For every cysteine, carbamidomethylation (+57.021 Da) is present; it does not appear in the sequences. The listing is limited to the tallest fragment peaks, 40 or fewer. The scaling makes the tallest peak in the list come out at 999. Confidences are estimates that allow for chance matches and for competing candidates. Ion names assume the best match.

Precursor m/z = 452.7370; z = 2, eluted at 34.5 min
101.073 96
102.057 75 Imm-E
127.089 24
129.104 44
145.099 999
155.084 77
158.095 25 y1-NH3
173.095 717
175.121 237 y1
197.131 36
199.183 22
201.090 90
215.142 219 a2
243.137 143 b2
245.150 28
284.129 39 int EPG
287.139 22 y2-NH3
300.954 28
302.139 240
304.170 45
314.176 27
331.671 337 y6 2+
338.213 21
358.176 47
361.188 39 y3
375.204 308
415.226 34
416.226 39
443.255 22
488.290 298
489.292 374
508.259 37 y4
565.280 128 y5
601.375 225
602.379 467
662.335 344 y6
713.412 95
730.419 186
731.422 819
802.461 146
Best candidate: IEPGFGER
Estimated confidence: almost certain, 99%
Formula: C40H61N11O13 | Calculated mass: 903.4450 Da | Error: +15.9 ppm | Intensity explained: 23% | Precursor neutral mass: 903.459 Da | Order not shown by the fragments: I1-E2, G6-E7
Likely co-fragmented peptide: TAELIAER, 2+, precursor 451.75. Ions: b2 173.095, b3 302.139, y3 375.204, b4 415.226, y4 488.290, y5 601.375, y6 730.419

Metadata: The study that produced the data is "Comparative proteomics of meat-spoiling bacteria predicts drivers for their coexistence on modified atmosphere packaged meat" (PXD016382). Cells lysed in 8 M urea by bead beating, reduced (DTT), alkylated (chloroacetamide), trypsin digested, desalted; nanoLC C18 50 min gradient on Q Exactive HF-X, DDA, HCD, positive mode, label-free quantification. The sample: material: bacterial cells; medium: meat simulation medium; time: exponential growth phase. The digesting enzyme was trypsin. Note that the data were acquired on Q Exactive HF-X with HCD fragmentation.